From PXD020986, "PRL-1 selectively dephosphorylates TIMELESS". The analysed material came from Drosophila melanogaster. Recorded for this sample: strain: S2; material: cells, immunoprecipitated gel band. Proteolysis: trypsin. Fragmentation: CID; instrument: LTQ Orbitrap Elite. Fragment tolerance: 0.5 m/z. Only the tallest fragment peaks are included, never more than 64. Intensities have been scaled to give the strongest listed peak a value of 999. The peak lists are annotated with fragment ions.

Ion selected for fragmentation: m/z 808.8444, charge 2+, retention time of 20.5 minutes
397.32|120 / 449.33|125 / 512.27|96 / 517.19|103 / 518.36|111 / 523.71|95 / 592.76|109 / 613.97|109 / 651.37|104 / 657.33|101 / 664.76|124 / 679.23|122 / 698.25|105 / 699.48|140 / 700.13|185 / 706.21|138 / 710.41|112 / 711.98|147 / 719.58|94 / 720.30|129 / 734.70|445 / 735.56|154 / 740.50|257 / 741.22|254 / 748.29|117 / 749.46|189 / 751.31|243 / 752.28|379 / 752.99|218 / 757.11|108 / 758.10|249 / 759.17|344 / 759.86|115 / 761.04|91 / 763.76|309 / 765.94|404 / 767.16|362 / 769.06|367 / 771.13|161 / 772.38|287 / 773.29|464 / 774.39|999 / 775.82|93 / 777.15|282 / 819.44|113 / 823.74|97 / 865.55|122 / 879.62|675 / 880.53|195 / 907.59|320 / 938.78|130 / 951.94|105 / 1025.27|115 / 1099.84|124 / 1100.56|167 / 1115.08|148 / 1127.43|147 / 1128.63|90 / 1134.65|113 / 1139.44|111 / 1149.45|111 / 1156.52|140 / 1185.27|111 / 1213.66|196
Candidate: no peptide assigned